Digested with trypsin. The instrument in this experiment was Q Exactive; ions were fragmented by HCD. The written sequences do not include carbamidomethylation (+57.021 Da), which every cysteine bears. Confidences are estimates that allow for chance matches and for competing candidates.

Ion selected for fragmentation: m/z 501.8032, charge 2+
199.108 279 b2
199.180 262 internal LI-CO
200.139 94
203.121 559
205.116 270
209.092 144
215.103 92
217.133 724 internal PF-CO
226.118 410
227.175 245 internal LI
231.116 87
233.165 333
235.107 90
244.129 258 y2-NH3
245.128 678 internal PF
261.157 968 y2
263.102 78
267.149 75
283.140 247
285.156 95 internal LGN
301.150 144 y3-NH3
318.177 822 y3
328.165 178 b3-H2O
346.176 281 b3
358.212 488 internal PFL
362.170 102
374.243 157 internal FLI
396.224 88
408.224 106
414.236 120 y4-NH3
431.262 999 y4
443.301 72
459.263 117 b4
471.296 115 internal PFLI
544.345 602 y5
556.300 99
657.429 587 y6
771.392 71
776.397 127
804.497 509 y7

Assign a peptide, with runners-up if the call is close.
1. TPFLILGNK (very strong)

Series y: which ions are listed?
y2, y3, y4, y5, y6 and y7.

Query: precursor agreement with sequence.
+0.9 ppm, based on a calculated m/z of 501.8028.

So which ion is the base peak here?
m/z 431.262 is due to y4, that is, the last 4 residues (LGNK), charge 1+.